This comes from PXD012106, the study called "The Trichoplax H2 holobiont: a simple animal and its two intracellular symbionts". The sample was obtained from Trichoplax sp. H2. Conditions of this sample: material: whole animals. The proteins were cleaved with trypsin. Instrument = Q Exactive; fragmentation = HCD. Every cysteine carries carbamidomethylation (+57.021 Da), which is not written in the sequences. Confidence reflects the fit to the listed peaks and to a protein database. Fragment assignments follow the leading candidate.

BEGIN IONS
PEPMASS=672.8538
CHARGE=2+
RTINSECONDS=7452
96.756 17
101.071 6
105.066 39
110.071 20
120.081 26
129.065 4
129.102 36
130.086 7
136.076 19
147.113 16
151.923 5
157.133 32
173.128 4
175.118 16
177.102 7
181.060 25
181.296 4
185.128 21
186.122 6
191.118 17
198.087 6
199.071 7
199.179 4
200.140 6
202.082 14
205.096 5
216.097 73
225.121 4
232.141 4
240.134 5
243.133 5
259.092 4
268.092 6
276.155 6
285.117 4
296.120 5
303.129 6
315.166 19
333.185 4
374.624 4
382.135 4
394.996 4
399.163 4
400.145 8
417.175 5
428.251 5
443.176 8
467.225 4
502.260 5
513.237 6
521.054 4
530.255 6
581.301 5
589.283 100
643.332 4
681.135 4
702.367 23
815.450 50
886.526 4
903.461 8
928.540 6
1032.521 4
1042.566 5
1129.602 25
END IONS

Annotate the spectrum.
101.071 imm. Q; 129.102 y1-H2O; 130.086 y1-NH3; 147.113 y1; 198.087 b2-H2O; 199.071 b2-NH3; 202.082 int SN; 216.097 b2; 259.092 int EE; 276.155 y2; 285.117 b3-H2O; 303.129 b3; 315.166 int SNI; 399.163 b4-H2O; 400.145 b4-NH3; 417.175 b4; 428.251 int SNIL; 443.176 int PSEE; 502.260 a5; 530.255 b5; 589.283 y5; 643.332 b6; 702.367 y6; 815.450 y7; 928.540 y8; 1042.566 y9; 1129.602 y10

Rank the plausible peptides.
- SQSNILLPSEEK (very high)

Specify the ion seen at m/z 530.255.
That's b5 at m/z 530.255, in other words the first 5 residues (SQSNI), charge 1+.

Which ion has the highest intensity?
Peak m/z 589.283 -> y5: the last 5 residues (PSEEK), charge 1+.

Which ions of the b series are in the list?
b2, b3, b4, b5 and b6.

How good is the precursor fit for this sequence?
-0.2 ppm, based on a calculated m/z of 672.8539.